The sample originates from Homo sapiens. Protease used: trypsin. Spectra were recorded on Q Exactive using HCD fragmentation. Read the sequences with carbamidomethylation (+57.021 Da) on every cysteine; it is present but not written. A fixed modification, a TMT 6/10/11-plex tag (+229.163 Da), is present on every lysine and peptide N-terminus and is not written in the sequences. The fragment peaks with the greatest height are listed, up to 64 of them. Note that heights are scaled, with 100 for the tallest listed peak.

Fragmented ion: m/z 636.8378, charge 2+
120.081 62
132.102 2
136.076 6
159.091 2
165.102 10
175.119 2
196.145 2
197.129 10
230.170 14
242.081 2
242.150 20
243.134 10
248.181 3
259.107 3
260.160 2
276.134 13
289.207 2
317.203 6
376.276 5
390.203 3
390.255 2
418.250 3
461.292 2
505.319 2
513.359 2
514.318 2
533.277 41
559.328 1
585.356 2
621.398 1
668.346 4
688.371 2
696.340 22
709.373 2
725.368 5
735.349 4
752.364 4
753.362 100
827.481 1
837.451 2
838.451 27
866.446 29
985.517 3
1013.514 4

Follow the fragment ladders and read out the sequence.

For the precursor at m/z 636.8378 in charge state 2+, the neutral mass is 1271.661 Da.

Start at 1.007 (a proton) and follow the b series from the N-terminus:
b1 317.203: +316.196 = S with the terminal +229.16
b2 418.250: +101.047 = T
b3 533.277: +115.027 = D
b4 696.340: +163.063 = Y
b5 753.362: +57.022 = G
b6 866.446: +113.084 = L/I
b7 1013.514: +147.068 = F
The gap from the last b ion to the whole peptide (MH+, less water) is 241.14, which corresponds to tentatively L/I + Q, order unknown

That gives STDYGLF{241.14}; these steps do not settle the rest. Read L as L or I.

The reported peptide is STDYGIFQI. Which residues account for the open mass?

- QI: calculated 241.143, observed 241.14
Whole peptide: calculated 1271.660 Da, measured 1271.661.

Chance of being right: 0.99
Fragment ions: {"753.362": "b5", "120.081": "imm. F", "533.277": "b3", "866.446": "b6", "838.451": "a6", "696.340": "b4", "242.150": "y2-H2O", "230.170": "whole tag", "276.134": "int. FQ", "243.134": "y2-NH3", "136.076": "imm. Y", "317.203": "b1", "725.368": "a5", "668.346": "a4", "1013.514": "b7", "735.349": "b5-H2O", "418.250": "b2", "985.517": "a7", "390.203": "y3-NH3", "260.160": "y2", "132.102": "y1", "289.207": "a1", "390.255": "a2"}